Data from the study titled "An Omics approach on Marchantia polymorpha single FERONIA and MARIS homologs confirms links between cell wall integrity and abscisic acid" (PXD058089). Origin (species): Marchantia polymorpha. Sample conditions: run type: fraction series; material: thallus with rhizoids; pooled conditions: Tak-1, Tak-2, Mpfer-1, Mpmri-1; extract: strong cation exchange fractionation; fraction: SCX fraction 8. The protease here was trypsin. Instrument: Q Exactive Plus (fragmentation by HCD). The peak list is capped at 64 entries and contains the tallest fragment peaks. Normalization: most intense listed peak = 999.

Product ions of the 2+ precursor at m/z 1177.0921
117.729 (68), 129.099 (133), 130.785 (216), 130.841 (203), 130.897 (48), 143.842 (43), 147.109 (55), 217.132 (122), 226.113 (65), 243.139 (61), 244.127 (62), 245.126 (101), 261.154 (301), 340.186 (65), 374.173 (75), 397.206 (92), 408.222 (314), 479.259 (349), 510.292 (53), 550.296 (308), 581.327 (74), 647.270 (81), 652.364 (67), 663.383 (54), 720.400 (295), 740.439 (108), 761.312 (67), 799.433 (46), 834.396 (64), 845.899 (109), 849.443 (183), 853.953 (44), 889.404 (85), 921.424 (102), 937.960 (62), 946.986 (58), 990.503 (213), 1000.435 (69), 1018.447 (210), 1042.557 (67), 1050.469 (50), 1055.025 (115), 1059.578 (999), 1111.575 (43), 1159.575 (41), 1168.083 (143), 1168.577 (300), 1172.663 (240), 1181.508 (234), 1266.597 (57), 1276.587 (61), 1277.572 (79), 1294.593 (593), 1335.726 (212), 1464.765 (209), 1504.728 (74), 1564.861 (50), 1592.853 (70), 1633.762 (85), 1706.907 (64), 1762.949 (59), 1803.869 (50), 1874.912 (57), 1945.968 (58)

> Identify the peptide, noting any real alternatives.
MLESGENKEYLPIEGLAAFNK
Probability correct: 99%

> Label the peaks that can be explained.
1059.578 [y10] | 1294.593 [b11] | 479.259 [y4] | 408.222 [y3] | 550.296 [y5] | 261.154 [y2] | 1168.577 [parent-NH3++] | 720.400 [y7] | 1172.663 [y11] | 1181.508 [b10] | 990.503 [y18++] | 1335.726 [y12] | 1018.447 [b9] | 1464.765 [y13] | 849.443 [y8] | 1168.083 [parent-H2O++] | 1055.025 [y19++] | 845.899 [b15++] | 397.206 [int PIEG] | 1633.762 [b14] | 889.404 [b8] | 647.270 [b6] | 1277.572 [b11-NH3] | 374.173 [b3] | 581.327 [int PIEGLA] | 1504.728 [b13] | 1592.853 [y14] | 1000.435 [b9-H2O] | 761.312 [b7] | 1042.557 [y10-NH3] | 340.186 [int PIE] | 1706.907 [y15] | 244.127 [y2-NH3] | 937.960 [b17++] | 1276.587 [b11-H2O] | 946.986 [y17++] | 1874.912 [b17] | 1266.597 [a11] | 663.383 [y6] | 510.292 [int PIEGL] | 1803.869 [b16] | 853.953 [y15++] | 1111.575 [y20++]